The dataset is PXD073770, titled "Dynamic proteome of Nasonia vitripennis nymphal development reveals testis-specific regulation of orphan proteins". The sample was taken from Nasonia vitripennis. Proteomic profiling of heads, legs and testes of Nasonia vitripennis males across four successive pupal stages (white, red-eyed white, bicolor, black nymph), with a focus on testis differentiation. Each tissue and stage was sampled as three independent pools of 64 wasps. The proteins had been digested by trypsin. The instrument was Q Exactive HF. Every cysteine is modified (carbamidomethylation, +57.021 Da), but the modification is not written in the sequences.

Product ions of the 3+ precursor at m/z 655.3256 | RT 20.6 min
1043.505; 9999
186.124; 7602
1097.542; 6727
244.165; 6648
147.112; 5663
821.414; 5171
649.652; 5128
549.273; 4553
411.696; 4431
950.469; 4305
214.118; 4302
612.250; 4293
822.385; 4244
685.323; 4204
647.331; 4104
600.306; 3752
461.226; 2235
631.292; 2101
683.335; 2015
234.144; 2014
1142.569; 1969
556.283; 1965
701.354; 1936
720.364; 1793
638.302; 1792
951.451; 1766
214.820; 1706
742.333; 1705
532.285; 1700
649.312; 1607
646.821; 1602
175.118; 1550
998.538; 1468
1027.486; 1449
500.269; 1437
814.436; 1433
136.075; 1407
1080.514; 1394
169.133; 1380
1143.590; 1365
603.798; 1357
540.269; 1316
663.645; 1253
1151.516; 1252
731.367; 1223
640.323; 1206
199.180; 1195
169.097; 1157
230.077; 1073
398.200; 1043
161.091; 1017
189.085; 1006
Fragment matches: y1 +K 147.112; y2 +S 234.144; y5 +HAN 556.283; y6 +E 685.323; y7 +H 822.385; y7 2+ 411.696; y8 2+ +V 461.226; b5 600.306; b6 +T 701.354; b7 +L 814.436; b9 +ND 1043.505; b10 +V 1142.569; b11 2+ +H 640.323; b6-H2O 683.335; prec-H2O 3+ 649.312; prec-NH3 3+ 649.652
Peptide: RTDNLTLNDVHEHANSK
Probability correct: 99%
Chemical formula: C80H130N28O30; Error: +2.1 ppm; Intensity explained: 38%; Backbone bonds with an ion: 9 of 16; Source protein: DNA replication licensing factor MCM3 (100115910, A0A7M7G1V1); Protein positions: 767-783; Measured neutral mass: 1962.955 Da; Residues the ladder does not order: R1-L5, N8-D9, H13-N15